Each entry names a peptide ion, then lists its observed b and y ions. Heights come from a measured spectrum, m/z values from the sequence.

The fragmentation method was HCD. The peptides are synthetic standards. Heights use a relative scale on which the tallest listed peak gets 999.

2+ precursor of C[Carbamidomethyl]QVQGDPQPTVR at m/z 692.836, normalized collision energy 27
175.119 [68] y1;
274.187 [23] y2;
289.096 [780] b2;
375.235 [16] y3;
388.165 [518] b3;
472.288 [305] y4;
499.257 [12] y9++;
516.224 [129] b4;
548.791 [33] y10++;
573.245 [29] b5;
600.346 [17] y5;
612.820 [19] y11++;
688.272 [194] b6;
697.399 [999] y6;
812.426 [94] y7;
869.448 [491] y8;
913.383 [72] b8;
997.506 [577] y9;
1096.575 [480] y10;
1210.552 [11] b11

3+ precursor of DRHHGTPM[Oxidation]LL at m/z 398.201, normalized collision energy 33
132.102 [289] y1;
205.101 [9] b3++;
245.186 [59] y2;
272.135 [58] b2;
273.630 [40] b4++;
302.141 [110] b5++;
352.665 [999] b6++;
401.191 [206] b7++;
409.194 [113] b3;
474.709 [449] b8++;
546.253 [120] b4;
603.275 [51] b5;
704.322 [141] b6;
948.410 [11] b8

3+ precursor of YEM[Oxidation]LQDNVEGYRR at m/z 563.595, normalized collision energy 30
175.119 [99] y1;
276.156 [65] y4++;
293.113 [298] b2;
331.220 [5] y2;
340.677 [17] y5++;
390.212 [16] y6++;
440.149 [182] b3;
447.233 [431] y7++;
504.746 [282] y8++;
551.305 [66] y4;
568.776 [570] y9++;
625.318 [962] y10++;
680.347 [22] y5;
698.836 [999] y11++;
763.357 [370] y12++;
893.459 [26] y7

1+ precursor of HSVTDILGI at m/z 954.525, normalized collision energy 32
225.098 [501] b2;
302.207 [20] y3;
324.167 [273] b3;
425.214 [108] b4;
540.241 [999] b5;
653.325 [719] b6;
766.409 [429] b7;
823.431 [145] b8

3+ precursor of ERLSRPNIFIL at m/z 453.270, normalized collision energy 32
132.102 [302] y1;
245.186 [33] y2;
286.151 [16] b2;
427.236 [131] b7++;
483.778 [317] b8++;
557.312 [999] b9++;
613.854 [272] b10++;
642.368 [7] b5;
1113.616 [26] b9

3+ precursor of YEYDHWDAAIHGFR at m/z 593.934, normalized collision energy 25
175.119 [31] y1;
258.638 [444] y4++;
293.113 [427] b2;
315.180 [105] y5++;
322.187 [21] y2;
350.698 [52] y6++;
379.209 [352] y3;
386.217 [389] y7++;
443.730 [47] y8++;
456.177 [19] b3;
505.188 [45] b7++;
516.268 [546] y4;
536.770 [138] y9++;
540.707 [59] b8++;
571.203 [33] b4;
576.225 [72] b9++;
605.299 [435] y10++;
629.352 [113] y5;
662.813 [237] y11++;
700.389 [37] y6;
701.297 [115] b11++;
708.262 [59] b5;
744.344 [999] y12++;
771.426 [61] y7;
808.866 [271] y13++;
886.453 [75] y8;
894.342 [31] b6;
1009.369 [151] b7;
1072.532 [49] y9;
1080.406 [61] b8;
1151.443 [287] b9;
1264.527 [133] b10

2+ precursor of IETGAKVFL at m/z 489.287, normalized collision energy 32
132.102 [257] y1;
243.134 [999] b2;
279.170 [160] y2;
344.182 [58] b3;
506.334 [134] y4;
577.371 [103] y5;
600.335 [31] b6;
634.392 [194] y6;
699.404 [78] b7;
735.440 [555] y7;
846.472 [244] b8;
864.483 [231] y8

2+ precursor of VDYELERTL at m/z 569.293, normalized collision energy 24
132.102 [115] y1;
215.103 [617] b2;
233.150 [136] y2;
316.192 [7] y5++;
378.166 [228] b3;
389.251 [231] y3;
453.222 [93] b7++;
462.245 [586] y7++;
503.746 [105] b8++;
507.209 [256] b4;
518.293 [620] y4;
519.759 [22] y8++;
620.293 [94] b5;
631.377 [999] y5;
749.335 [36] b6;
760.420 [626] y6;
905.436 [134] b7;
923.483 [855] y7;
1006.484 [56] b8;
1038.510 [422] y8

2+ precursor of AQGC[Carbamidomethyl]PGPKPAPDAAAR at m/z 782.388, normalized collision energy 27
175.119 [90] y1;
200.103 [113] b2;
257.124 [46] b3;
388.230 [326] y4;
417.155 [124] b4;
571.229 [45] b6;
574.315 [999] y12++;
600.310 [86] y6;
654.330 [72] y13++;
682.841 [351] y14++;
768.400 [418] y8;
796.377 [98] b8;
964.467 [76] b10;
993.548 [117] y10;
1050.569 [85] y11;
1147.622 [515] y12;
1176.547 [332] b12;
1389.658 [47] b15